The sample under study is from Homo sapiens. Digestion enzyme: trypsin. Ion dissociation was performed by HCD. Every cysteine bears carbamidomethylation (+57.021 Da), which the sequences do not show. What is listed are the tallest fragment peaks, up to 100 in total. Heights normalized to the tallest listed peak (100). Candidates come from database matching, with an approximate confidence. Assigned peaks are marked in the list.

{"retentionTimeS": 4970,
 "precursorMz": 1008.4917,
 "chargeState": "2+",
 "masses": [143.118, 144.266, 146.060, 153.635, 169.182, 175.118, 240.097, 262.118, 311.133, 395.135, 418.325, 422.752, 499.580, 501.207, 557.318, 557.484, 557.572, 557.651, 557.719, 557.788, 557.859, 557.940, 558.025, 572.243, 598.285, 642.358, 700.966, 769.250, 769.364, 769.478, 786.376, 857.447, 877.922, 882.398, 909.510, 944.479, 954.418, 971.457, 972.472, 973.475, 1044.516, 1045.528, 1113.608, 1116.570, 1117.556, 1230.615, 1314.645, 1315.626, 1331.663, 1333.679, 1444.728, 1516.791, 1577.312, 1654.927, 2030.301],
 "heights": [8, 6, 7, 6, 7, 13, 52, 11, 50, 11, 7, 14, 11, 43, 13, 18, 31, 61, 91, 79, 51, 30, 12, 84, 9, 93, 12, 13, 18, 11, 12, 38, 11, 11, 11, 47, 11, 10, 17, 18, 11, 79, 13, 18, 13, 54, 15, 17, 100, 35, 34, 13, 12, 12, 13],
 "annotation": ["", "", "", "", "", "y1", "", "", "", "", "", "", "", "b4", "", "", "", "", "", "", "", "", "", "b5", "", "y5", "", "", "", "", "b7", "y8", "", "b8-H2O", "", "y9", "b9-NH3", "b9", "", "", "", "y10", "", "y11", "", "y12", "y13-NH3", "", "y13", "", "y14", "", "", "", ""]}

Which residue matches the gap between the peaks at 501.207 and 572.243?
The step is 71.036; alanine (A) has residue mass 71.037 and matches it.

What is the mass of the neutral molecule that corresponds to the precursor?
Take the m/z, subtract 1.00728, multiply what remains by 2, and you get 2014.969 Da.

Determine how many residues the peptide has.
It contains 19 residues.

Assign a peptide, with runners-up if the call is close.
(carb)-EAAWAITNATSGGTPEQIR (prob. 0.99)

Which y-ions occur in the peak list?
y1, y5, y8, y9, y10, y11, y12, y13 and y14.

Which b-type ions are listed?
b4, b5, b7 and b9.